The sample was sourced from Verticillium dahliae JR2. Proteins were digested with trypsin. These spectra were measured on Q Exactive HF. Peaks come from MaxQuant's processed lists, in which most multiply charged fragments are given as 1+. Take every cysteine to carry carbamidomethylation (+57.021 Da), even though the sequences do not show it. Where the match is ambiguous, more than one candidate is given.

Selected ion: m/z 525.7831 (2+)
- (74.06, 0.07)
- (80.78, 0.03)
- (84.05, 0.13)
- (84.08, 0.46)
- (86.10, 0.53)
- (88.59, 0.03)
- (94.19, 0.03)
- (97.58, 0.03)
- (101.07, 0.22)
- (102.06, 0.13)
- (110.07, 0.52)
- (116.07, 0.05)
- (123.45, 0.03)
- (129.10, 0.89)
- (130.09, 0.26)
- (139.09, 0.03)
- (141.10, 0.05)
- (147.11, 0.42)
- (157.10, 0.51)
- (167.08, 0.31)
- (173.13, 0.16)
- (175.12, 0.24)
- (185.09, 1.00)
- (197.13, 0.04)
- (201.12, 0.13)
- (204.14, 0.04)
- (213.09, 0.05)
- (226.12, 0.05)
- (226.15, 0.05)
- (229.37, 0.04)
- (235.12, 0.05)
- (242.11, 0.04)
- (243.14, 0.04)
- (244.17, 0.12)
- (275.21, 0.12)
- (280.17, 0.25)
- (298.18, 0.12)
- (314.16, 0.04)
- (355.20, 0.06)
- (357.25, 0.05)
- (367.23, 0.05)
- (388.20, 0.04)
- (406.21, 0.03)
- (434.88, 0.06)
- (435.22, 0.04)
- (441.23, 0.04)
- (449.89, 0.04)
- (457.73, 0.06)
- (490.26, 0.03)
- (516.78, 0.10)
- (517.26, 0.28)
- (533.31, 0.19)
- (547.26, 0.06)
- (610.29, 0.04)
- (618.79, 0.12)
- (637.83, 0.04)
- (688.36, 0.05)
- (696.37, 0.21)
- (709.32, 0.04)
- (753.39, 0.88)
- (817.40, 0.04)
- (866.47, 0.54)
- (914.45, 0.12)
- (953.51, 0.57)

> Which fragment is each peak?
immonium K-NH3 84.08
immonium L/I 86.10
y(1)-H2O 129.10
y(1)-NH3 130.09
y(1) 147.11
a(2) 157.10
b(2)-H2O 167.08
int. SI-CO 173.13
b(2) 185.09
int. SI 201.12
int. NK 243.14
y(2) 275.21
b(3)-H2O 280.17
b(3) 298.18
b(4) 355.20
p-H2O^2+ 516.78
y(5) 533.31
y(6) 696.37
y(7) 753.39
y(8) 866.47
y(9) 953.51

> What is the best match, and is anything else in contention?
PSIGYGSNKK
Probability: 0.99

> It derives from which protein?
60S ribosomal protein L32 (VDGE_05698, A0A444S7I0), residues 70 to 79; number of other genes with the same peptide: 1.

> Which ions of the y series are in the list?
y1, y2, y5, y6, y7, y8 and y9.

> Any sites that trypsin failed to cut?
The chain stayed uncut after K9, which makes 1.